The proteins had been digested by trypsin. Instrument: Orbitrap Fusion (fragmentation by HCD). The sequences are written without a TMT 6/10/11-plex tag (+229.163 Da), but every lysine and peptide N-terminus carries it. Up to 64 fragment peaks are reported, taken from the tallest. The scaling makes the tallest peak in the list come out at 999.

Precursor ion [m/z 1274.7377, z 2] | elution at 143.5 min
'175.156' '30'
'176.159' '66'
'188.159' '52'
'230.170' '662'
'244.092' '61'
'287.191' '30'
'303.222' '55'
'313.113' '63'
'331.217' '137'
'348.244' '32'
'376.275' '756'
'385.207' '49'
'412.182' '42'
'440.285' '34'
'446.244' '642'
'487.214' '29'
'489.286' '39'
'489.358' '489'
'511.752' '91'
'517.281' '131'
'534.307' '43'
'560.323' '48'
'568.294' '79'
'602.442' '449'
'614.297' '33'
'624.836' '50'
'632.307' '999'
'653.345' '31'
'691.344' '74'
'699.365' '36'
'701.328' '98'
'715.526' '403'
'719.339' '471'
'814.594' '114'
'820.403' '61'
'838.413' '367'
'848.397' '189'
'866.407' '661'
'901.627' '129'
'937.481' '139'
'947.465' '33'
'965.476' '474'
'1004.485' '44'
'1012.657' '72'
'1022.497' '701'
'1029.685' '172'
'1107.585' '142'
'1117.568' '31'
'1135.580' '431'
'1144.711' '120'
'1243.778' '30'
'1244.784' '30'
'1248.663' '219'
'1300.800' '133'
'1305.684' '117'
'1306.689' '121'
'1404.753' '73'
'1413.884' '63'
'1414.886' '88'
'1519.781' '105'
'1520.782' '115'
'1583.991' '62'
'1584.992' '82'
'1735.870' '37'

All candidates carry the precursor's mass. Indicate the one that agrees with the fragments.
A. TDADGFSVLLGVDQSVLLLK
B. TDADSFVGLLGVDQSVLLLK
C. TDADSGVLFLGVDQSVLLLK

Candidate B, TDADSFVGLLGVDQSVLLLK. Matched b and y ions by option: 21 for A, 25 for B and 21 for C.

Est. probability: 0.99
Labelled peaks: 632.307 is b4; 376.275 is y1; 1022.497 is b8; 230.170 is cleaved tag; 866.407 is b6; 446.244 is b2; 489.358 is y2; 965.476 is b7; 719.339 is b5; 602.442 is y3; 1135.580 is b9; 715.526 is y4; 838.413 is a6; 1248.663 is b10; 848.397 is b6-H2O; 1029.685 is y7; 1107.585 is a9; 937.481 is a7; 331.217 is b1; 1300.800 is y10; 517.281 is b3; 901.627 is y6; 1306.689 is b11 isotope; 1144.711 is y8; 1305.684 is b11; 1520.782 is b13 isotope; 814.594 is y5; 1519.781 is b13; 701.328 is b5-H2O; 1414.886 is y11 isotope; 1584.992 is y13 isotope; 691.344 is a5; 1404.753 is b12; 1012.657 is y7-NH3; 1413.884 is y11; 1583.991 is y13; 244.092 is internal DQ; 303.222 is a1; 385.207 is internal LGVD; 1004.485 is b8-H2O; 489.286 is a3; 614.297 is b4-H2O; 947.465 is b7-H2O; 1117.568 is b9-H2O; 1244.784 is y9 isotope; 1243.778 is y9